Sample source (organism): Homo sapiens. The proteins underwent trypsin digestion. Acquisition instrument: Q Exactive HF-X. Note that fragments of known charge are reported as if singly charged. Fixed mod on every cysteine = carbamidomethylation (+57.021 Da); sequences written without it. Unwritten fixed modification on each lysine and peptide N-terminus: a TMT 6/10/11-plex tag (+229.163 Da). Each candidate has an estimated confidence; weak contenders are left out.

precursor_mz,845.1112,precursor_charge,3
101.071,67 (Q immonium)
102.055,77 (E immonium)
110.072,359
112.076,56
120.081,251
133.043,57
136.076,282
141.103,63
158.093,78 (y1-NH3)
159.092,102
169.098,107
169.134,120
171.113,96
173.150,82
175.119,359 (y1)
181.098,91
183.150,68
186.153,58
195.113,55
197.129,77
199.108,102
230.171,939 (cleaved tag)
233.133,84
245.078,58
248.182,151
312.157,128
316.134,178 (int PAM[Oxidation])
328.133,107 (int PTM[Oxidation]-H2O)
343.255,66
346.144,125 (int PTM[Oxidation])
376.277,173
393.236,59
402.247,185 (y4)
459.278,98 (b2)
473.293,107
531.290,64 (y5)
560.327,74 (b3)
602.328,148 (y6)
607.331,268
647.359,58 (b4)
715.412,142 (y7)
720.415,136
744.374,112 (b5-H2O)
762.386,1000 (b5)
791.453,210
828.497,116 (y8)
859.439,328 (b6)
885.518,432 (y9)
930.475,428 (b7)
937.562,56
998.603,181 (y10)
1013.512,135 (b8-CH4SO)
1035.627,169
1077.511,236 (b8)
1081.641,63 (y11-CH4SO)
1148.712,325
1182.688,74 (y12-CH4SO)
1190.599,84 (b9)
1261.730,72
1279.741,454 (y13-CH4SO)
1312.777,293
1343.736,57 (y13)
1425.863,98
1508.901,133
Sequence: TQTSDPAM[Oxidation]LPTM[Oxidation]IGLLAEAGVR
Est. probability: 99%
Calculated mass: 2532.3131 Da; Intensity explained: 58%; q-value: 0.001; Source protein: D-3-phosphoglycerate dehydrogenase (PHGDH, O43175); Precursor neutral mass: 2532.312 Da; Stretches of unproven order: T1-Q2, P10-M12, A19-V21